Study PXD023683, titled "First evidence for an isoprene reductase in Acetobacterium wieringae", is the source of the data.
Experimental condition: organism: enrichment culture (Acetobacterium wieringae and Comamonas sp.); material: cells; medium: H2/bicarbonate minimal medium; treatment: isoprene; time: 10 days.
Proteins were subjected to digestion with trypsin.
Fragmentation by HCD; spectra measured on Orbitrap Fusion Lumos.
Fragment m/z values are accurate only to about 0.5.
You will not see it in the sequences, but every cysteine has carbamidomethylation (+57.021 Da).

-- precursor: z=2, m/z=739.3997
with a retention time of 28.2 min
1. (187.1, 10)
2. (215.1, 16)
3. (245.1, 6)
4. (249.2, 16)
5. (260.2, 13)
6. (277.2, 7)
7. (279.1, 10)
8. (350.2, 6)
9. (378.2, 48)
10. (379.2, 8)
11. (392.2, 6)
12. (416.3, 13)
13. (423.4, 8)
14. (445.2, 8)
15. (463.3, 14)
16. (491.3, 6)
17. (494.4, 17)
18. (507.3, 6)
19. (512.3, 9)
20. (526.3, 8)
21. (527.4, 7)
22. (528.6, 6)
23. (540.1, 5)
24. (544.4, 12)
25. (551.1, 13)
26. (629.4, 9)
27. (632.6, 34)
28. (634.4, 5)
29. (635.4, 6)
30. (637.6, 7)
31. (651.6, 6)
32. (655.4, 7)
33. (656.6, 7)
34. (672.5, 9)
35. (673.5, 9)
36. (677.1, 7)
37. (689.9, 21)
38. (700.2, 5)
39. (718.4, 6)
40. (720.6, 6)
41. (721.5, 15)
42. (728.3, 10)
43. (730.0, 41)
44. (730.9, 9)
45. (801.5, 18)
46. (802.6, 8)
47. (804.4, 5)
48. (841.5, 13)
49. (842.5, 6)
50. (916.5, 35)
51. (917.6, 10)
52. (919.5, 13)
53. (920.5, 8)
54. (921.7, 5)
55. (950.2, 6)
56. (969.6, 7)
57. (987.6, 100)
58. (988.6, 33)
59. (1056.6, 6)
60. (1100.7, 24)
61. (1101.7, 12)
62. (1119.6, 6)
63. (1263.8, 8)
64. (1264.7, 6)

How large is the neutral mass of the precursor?
The neutral mass is 1476.785 Da, from (m/z − 1.00728) × 2.

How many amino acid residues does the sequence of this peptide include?
13 residues in total.

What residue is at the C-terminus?
Lysine [K].

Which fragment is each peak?
a(2) 187.1
b(2) 215.1
y(2) 260.2
a(3) 350.2
b(3) 378.2
b(3) 13C 379.2
y(7)-H2O++ 392.2
y(4) 416.3
a(4) 463.3
b(4) 491.3
y(9)++ 494.4
y(5)-H2O 526.3
y(5) 544.4
y(10)++ 551.1
y(11)++ 632.6
y(6)-NH3 655.4
y(6) 672.5
y(12)++ 689.9
precursor-H2O++ 730.0
y(7) 801.5
y(7) 13C 802.6
y(8) 916.5
y(8) 13C 917.6
y(9)-H2O 969.6
y(9) 987.6
y(9) 13C 988.6
y(10) 1100.7
y(10) 13C 1101.7
b(10) 1119.6
y(11) 1263.8
y(11) 13C 1264.7

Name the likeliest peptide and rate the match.
VDYIADEKQGVIK (almost certain, 99%)

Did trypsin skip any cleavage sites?
Uncut after K8; total 1.

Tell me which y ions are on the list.
y2, y4, y5, y6, y7, y8, y9, y10, y11 and y12.

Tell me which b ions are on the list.
b2, b3, b4 and b10.

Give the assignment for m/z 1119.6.
Identity of m/z 1119.6: b(10) - the first 10 residues (VDYIADEKQG), charge 1+.